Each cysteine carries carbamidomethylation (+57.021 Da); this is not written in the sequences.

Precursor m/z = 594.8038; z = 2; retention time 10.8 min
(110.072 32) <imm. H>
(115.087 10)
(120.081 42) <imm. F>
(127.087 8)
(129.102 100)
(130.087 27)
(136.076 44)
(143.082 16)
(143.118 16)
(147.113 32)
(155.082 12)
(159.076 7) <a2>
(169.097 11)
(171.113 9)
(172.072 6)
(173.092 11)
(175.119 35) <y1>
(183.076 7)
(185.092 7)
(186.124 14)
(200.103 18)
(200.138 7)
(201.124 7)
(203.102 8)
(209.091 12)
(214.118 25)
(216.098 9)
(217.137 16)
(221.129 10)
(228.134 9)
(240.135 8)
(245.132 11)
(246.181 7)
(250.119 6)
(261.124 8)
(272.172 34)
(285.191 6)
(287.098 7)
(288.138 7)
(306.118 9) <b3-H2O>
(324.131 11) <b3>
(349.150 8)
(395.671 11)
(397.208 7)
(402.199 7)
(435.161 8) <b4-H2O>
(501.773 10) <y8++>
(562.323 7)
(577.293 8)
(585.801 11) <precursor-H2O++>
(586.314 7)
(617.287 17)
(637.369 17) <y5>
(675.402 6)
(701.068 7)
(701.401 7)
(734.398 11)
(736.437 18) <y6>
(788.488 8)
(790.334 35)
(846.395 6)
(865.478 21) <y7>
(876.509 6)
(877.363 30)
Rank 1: EGHQ(+0.98)VTLFTR, probability 0.99
Chemical formula: C52H81N15O17; Mass error: -0.4 ppm; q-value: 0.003; Protein's organism: Brachypodium distachyon; Precursor neutral mass: 1187.593 Da; Order not shown by the fragments: E1-G2, T6-T9

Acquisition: Material from Brachypodium distachyon was analysed. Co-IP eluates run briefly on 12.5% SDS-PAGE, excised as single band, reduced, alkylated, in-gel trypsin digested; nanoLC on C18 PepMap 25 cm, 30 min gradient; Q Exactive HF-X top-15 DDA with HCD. Conditions of this sample: material: leaf; health: healthy; extract: co-immunoprecipitation eluate, in-gel trypsin digest. Proteolysis was carried out with trypsin. Which fragmentation method? HCD.